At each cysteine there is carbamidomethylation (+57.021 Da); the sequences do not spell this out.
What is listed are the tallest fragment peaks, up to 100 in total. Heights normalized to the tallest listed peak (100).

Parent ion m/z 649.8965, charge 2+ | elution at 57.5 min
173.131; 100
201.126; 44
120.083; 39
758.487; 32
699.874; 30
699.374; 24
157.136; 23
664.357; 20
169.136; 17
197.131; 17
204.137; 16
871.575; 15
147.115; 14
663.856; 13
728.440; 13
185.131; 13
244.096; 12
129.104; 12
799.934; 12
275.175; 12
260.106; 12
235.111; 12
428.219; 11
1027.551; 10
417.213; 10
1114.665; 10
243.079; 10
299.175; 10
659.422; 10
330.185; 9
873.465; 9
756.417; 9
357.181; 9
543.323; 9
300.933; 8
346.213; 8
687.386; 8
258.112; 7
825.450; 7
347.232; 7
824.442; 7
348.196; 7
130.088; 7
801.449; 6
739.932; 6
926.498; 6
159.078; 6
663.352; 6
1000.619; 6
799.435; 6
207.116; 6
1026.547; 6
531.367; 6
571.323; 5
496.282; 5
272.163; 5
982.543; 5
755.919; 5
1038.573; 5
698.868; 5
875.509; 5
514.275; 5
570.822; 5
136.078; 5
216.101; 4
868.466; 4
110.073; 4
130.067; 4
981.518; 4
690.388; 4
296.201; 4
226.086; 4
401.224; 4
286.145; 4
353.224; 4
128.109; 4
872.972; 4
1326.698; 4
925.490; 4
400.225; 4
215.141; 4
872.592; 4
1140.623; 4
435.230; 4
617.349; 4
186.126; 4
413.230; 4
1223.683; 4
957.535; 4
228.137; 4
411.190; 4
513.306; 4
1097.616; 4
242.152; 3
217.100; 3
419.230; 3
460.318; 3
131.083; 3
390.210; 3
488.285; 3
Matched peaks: 147.12 y_1 +K, 347.23 y_3 +TV, 460.32 y_4 +L, 659.42 y_6 +QA, 758.49 y_7 +V, 871.58 y_8 +I, 1000.62 y_9 +E, 1114.67 y_10 +N, 185.13 b_2 +AL, 299.18 b_3 +N, 428.22 b_4 +E, 129.10 y_1-H2O, 130.09 y_1-NH3, 411.19 b_4-NH3, 157.14 a_2, 400.23 a_4
Peptide: ALNEIVQALTVK - 99%
Mods: none
Molecular formula: C58H103N15O18
Monoisotopic mass: 1297.7606 Da
Mass error: +13.8 ppm
Explained intensity: 19%
Precursor neutral mass: 1297.778 Da
Termini: one end was not made by the enzyme
Residues whose order the peaks leave open: A1-L2, Q7-A8, T10-V11

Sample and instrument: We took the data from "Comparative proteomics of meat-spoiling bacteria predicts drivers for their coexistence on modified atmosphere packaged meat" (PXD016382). Conditions of this sample: material: bacterial cells; medium: meat simulation medium; time: exponential growth phase. The peptides result from digestion with trypsin. Mass spectrometer: Q Exactive HF-X. Fragmentation method: HCD.